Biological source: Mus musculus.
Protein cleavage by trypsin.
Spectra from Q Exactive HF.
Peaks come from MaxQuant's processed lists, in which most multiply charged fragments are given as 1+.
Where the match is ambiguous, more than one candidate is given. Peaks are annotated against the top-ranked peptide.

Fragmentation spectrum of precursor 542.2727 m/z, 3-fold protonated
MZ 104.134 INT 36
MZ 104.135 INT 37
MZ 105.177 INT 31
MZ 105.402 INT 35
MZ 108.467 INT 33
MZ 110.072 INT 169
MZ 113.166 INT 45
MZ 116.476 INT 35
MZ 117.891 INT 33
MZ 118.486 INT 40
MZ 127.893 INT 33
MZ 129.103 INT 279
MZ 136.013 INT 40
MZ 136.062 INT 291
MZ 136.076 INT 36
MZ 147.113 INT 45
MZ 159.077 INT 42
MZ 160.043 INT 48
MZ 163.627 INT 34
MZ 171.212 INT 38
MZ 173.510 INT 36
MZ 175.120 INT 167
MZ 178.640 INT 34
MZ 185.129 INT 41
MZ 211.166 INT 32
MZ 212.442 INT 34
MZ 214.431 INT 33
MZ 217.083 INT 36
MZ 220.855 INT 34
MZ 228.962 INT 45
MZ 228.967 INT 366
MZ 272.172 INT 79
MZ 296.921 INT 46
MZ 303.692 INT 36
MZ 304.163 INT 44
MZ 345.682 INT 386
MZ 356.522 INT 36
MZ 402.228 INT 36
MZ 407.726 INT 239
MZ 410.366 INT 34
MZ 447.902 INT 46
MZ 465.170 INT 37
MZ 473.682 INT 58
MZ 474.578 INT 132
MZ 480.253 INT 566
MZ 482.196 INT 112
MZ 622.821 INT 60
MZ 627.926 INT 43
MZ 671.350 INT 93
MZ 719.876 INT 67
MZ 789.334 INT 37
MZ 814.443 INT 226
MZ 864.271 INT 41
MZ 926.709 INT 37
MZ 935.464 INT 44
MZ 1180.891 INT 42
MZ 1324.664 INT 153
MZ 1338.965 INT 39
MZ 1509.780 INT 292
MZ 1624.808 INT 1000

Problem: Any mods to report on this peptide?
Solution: No, there is none to report.

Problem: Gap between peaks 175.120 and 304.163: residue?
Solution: A gap of 129.043 fits glutamate (E), residue mass 129.043.

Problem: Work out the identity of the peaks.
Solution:
* 175.120 = y1 +R
* 304.163 = y2 +E
* 345.682 = y5^2+ +TRE
* 622.821 = y10^2+
* 671.350 = y11^2+ +P
* 447.902 = y11^3+
* 719.876 = y12^2+ +P
* 480.253 = y12^3+
* 1509.780 = y13 +A
* 935.464 = b9
* 1324.664 = y11-17
* 159.077 = a2
* 1624.808 = prec

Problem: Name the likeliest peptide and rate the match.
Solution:
#1 DAPPPTRAETREER (very high, 99%)